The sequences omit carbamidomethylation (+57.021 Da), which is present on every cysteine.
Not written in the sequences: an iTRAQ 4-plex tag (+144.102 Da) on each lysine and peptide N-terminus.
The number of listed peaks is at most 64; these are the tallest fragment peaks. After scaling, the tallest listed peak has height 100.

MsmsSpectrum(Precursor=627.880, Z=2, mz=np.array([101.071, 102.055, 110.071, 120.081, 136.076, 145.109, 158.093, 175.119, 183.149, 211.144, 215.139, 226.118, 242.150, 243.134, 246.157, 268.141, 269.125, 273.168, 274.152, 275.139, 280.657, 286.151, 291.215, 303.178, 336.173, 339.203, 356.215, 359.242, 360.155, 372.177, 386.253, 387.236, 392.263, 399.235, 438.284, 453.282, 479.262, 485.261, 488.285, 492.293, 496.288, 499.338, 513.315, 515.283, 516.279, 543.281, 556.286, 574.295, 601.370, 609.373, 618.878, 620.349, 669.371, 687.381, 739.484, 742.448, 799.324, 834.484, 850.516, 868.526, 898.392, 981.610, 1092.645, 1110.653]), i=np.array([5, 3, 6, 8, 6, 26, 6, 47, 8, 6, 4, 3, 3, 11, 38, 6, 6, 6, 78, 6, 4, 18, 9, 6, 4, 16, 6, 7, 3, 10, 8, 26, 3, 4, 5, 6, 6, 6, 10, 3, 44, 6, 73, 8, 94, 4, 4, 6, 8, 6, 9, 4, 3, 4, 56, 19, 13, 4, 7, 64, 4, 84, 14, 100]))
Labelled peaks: y1 +R (175.12), y2 +Q (303.18), y4 +PL (513.32), y6 +II (739.48), y7 +E (868.53), y8 +I (981.61), b1 +E (274.15), b2 +I (387.24), b3 +E (516.28), b5 +II (742.45), y1-17 (158.09), y2-17 (286.15), y3-17 (399.24), y4-17 (496.29), y5-17 (609.37), y7-18 (850.52), a1 (246.16), a2 (359.24), a3 (488.29), prec-18^2+ (618.88), int IP-28 (183.15), int IP (211.14), int IE-28 (215.14), int LQ (242.15), int IE (243.13), int PLQ (339.20), imm. Q (101.07), imm. E (102.06), tag ion (145.11)
Candidates: {"EIEIIPLQR": "99%"}
Formula: C54[13C]3H99N14[15N]O16; Monoisotopic mass: 1253.7465 Da; Cleavages seen: 6 of 8; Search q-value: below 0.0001; Taxon: Mus musculus; Measured neutral mass: 1253.745 Da; Residues whose order the peaks leave open: P6-L7

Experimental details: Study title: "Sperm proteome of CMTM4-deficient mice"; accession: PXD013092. The sample analysed here came from Mus musculus. Experimental condition: material: sperm; itraq mix: Cmtm4 knockout and wild type. Protein digestion was performed with trypsin. Spectra were acquired on Q Exactive.